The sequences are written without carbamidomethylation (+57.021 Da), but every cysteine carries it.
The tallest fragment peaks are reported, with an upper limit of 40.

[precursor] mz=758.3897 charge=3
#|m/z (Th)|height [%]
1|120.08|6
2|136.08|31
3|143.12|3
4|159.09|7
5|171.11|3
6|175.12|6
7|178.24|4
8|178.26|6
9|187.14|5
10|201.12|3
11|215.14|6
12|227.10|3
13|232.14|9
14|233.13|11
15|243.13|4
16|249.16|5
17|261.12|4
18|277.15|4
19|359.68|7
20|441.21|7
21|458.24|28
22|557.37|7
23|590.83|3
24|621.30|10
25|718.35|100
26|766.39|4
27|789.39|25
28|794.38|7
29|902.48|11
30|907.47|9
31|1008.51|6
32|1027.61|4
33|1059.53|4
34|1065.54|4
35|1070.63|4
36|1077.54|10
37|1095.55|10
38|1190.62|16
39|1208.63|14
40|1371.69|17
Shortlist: {"LEWLDHLTSLYLAPYPEGR": 0.99}
Modifications: none
Chemical formula: C107H157N25O30
Monoisotopic mass: 2272.1528 Da
Explained intensity: 88%
Bonds covered: 13 of 18
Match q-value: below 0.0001
Taxon: Moorella thermoacetica
Residues the ladder does not order: L1-E2, W3-H6, P16-E17
Identified fragments: 175.12 (y1), 232.14 (y2), 458.24 (y4), 621.30 (y5), 718.35 (y6), 359.68 (y6(2+)), 789.39 (y7), 902.48 (y8), 1065.54 (y9), 243.13 (b2), 794.38 (b6), 907.47 (b7), 1008.51 (b8), 1095.55 (b9), 1208.63 (b10), 1371.69 (b11), 441.21 (y4-NH3), 1077.54 (b9-H2O), 1190.62 (b10-H2O), 215.14 (a2), 766.39 (a6), 201.12 (internal SL), 227.10 (internal PE), 233.13 (internal PY-CO), 249.16 (internal LY-CO), 261.12 (internal PY), 277.15 (internal LY), 136.08 (imm Y), 159.09 (imm W)

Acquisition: The sample was sourced from Moorella thermoacetica ATCC 39073. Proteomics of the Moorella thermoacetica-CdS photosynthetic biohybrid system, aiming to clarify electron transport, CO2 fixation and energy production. Sample conditions: strain: ATCC 39073. Proteins were proteolysed with trypsin. Measured on Orbitrap Fusion Lumos (HCD).